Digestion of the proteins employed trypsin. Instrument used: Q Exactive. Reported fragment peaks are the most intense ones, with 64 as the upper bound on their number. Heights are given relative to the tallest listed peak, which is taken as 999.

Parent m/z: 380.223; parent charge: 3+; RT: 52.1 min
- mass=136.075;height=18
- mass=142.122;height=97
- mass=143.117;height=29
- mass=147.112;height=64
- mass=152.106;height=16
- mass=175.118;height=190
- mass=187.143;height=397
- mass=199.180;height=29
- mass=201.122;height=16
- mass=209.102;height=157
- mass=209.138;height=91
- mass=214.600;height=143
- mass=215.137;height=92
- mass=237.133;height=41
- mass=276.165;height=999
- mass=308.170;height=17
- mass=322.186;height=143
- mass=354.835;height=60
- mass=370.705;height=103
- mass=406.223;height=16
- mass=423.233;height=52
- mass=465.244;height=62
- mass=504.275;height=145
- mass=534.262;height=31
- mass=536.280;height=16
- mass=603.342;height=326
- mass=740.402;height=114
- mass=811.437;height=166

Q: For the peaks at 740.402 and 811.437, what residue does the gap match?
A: For a gap of 71.035, the match is alanine (A), with residue mass 71.037.

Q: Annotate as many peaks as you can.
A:
y1 +R 175.118
y2 +T 276.165
y4 +ID 504.275
y5 +V 603.342
y6 +H 740.402
y6^2 370.705
y7 +A 811.437
y7^2 406.223
b2 +LT 215.137
a2 187.143
int. AH 209.102
int. HV-CO 209.138
int. HV 237.133
int. AHV 308.170
int. IAH 322.186
int. TIAH 423.233
int. HVID 465.244

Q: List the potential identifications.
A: LTIAHVIDTR
Certainty: 0.99

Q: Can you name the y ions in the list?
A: y1, y2, y4, y5, y6 and y7.

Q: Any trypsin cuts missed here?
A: None present.

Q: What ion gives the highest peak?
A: It is y2 at m/z 276.165: the last 2 residues (TR), charge 1+.